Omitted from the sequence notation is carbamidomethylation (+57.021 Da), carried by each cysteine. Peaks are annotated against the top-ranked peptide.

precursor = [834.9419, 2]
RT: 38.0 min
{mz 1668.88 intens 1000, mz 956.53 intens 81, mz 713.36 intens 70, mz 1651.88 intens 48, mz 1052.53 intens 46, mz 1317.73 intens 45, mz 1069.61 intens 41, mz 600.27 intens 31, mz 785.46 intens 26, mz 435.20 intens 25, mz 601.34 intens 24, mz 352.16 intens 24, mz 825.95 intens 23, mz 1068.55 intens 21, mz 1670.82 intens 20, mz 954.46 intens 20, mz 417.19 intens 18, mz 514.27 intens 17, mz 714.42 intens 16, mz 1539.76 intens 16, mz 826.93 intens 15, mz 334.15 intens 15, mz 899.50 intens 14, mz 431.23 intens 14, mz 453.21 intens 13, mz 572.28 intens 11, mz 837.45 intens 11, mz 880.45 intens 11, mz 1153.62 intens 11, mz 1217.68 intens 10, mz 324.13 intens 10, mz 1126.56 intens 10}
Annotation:
431.23: y5
601.34: y7
714.42: y8
785.46: y9
899.50: y10
956.53: y11
1069.61: y12
1317.73: y14
352.16: b3
453.21: b4
600.27: b5
713.36: b6
1068.55: b10
334.15: b3-18
435.20: b4-18
572.28: a5
825.95: prec-18(2+)
1668.88: prec
Possible identities:
1. HDVTFIGNAIGLGAAGR (99%)
Elemental formula: C73H117N23O22 | Theoretical neutral mass: 1667.8744 Da | Share of listed intensity explained: 85% | Bond coverage: 9 of 16 | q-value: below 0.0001 | Organism: Caulobacter vibrioides

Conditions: Sample source (organism): Caulobacter vibrioides NA1000. Cleavage enzyme: trypsin. For these measurements the instrument was timsTOF Pro.